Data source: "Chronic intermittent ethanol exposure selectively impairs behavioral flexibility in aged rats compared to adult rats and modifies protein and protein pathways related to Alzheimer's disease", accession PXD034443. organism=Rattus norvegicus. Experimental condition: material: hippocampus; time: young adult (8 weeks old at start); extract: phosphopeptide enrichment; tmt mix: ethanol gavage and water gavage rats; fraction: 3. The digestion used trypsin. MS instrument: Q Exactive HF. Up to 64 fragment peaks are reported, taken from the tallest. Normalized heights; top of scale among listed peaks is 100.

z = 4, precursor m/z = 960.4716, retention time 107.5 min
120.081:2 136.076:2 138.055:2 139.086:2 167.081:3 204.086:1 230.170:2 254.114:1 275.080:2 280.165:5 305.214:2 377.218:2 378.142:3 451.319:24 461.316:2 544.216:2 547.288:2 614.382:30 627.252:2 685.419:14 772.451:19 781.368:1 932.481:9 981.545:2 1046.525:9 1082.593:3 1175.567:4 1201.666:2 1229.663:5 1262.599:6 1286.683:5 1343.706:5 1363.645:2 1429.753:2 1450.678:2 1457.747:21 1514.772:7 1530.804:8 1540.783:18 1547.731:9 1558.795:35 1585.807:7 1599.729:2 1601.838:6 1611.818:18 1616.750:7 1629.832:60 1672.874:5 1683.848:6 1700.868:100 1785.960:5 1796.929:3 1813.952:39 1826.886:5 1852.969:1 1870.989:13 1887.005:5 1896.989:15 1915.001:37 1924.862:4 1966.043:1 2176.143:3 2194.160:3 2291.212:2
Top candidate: (tmtpro)-RPEFFTFGGNTAALTPLS(ph)PSTSENC(cam)SAYK(tmtpro) (0.99)
Calculated mass: 3837.8570 Da | Intensity explained: 90% | From protein: Trafficking protein particle complex subunit 8 (Trappc8, F1M9W9) | Precursor neutral mass: 3837.857 Da | Residues whose order the peaks leave open: P2-F5, P16-S18
Annotation: 451.319 (y_1+ +K(tmtpro)); 614.382 (y_2+ +Y); 685.419 (y_3+ +A); 772.451 (y_4+ +S); 932.481 (y_5+ +C(cam)); 1046.525 (y_6+ +N); 1175.567 (y_7+ +E); 1262.599 (y_8+ +S); 1363.645 (y_9+ +T); 1450.678 (y_10+ +S); 1547.731 (y_11+ +P); 1924.862 (y_14+ +PLS(ph)); 461.316 (b_1+ +(tmtpro)-R); 981.545 (b_5+); 1082.593 (b_6+ +T); 1229.663 (b_7+ +F); 1286.683 (b_8+ +G); 1343.706 (b_9+ +G); 1457.747 (b_10+ +N); 1558.795 (b_11+ +T); 1629.832 (b_12+ +A); 1700.868 (b_13+ +A); 1813.952 (b_14+ +L); 1915.001 (b_15+ +T); 1616.750 (y_12-H3PO4+); 1826.886 (y_14-H3PO4+); 1540.783 (b_11-H2O+); 1611.818 (b_12-H2O+); 1683.848 (b_13-NH3+); 1796.929 (b_14-NH3+); 1896.989 (b_15-H2O+); 2194.160 (b_18-H3PO4+); 2291.212 (b_19-H3PO4+); 1201.666 (a_7+); 1429.753 (a_10+); 1530.804 (a_11+); 1601.838 (a_12+); 1672.874 (a_13+); 1785.960 (a_14+); 1887.005 (a_15+); 275.080 (int(NC(cam))); 378.142 (int(PLS(ph))); 120.081 (imm(F)); 136.076 (imm(Y)); 305.214 (intact tag)